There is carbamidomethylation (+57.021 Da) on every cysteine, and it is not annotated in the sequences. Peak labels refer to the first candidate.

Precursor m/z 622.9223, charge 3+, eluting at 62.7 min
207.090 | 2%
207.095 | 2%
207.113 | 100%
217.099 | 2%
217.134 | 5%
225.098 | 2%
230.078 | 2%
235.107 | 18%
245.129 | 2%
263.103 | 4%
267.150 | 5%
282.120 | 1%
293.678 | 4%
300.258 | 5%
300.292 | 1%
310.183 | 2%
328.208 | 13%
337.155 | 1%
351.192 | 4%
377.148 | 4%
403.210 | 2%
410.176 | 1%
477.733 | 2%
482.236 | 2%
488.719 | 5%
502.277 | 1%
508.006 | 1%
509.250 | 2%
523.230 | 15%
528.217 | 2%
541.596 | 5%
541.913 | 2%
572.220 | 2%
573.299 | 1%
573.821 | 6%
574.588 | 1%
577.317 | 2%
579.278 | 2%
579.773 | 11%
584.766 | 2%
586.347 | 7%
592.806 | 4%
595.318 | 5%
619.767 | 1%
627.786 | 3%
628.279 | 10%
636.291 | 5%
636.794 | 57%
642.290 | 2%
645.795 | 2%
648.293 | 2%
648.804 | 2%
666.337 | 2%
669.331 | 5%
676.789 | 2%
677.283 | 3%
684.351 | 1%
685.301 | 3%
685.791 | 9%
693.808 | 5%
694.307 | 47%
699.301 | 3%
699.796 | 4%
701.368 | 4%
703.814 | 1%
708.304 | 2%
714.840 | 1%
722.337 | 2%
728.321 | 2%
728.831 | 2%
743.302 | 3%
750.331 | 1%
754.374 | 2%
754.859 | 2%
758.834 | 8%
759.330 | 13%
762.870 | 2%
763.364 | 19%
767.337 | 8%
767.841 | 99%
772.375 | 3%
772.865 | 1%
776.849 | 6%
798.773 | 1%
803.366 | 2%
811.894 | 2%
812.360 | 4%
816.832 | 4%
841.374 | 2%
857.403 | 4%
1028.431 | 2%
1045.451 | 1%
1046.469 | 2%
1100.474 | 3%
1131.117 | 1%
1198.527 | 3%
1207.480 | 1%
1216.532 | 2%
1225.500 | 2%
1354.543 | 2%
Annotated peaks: a2 207.113, b2-H2O 217.099, internal DN 230.078, b2 235.107, internal FD 263.103, y4++ 293.678, y2 310.183, y5++ 351.192, internal FDN 377.148, y7++ 488.719, y8-H3PO4++ 523.230, y8++ 572.220, y9-H3PO4++ 579.773, y4 586.347, y9-H2O++ 619.767, y10-H3PO4++ 636.794, y10-H2O++ 676.789, y5-NH3 684.351, y10++ 685.791, y11-H3PO4++ 694.307, y5 701.368, y11++ 743.302, y12-H3PO4++ 767.841, y12++ 816.832, y13-H3PO4++ 841.374, y8-H3PO4 1045.451
Top candidate: SFFDNIS[Phospho]CDDNR[Label:13C(6)]ER[Label:13C(6)]
Confidence: 99%
Formula: C60[13C]12H108N23O31PS
Precursor mass error: +0.4 ppm
Backbone bonds with an ion: 8 of 13
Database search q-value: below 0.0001
Protein: Protein LSM14 homolog A (LSM14A, Q8ND56)
Taxon: Homo sapiens
Neutral mass: 1865.745 Da
Order not fixed by the main ion series: S1-F2, N5-I6, C8-D9, N11-R12, E13-R14

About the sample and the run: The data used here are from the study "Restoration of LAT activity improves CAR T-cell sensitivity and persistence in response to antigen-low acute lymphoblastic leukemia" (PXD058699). Organism: Homo sapiens. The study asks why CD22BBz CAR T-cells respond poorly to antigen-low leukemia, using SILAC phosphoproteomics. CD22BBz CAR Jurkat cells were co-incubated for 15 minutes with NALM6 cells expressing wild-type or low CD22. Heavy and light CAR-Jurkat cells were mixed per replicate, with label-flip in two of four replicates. Digestion was done with trypsin. Spectra from Q Exactive HF-X, fragmentation method HCD.